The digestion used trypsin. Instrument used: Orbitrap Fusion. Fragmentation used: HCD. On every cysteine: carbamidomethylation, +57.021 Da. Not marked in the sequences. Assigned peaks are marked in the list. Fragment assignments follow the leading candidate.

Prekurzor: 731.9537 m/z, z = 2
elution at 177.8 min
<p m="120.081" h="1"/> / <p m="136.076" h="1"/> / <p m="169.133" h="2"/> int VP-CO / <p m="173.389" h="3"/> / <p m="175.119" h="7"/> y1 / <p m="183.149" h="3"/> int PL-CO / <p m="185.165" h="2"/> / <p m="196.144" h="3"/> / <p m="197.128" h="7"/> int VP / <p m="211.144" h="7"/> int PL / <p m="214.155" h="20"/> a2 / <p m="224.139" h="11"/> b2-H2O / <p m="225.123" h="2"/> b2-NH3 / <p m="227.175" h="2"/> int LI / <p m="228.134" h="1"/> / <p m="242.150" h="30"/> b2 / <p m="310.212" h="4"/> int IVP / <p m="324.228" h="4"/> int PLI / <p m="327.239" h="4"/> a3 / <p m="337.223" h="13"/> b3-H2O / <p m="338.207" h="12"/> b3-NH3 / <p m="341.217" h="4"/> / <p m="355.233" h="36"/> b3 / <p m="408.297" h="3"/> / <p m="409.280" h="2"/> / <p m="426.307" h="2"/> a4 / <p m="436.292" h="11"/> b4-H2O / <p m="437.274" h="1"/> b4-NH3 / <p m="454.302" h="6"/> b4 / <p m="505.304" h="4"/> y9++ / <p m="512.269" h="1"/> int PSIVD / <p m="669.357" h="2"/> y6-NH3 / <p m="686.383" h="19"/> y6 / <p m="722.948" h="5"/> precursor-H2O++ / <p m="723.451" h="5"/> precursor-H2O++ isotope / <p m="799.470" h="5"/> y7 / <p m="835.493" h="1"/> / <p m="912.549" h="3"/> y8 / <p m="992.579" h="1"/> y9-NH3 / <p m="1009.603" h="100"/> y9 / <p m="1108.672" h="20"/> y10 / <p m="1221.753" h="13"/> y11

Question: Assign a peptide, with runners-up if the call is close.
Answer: QLIVPLIPSIVDR 99%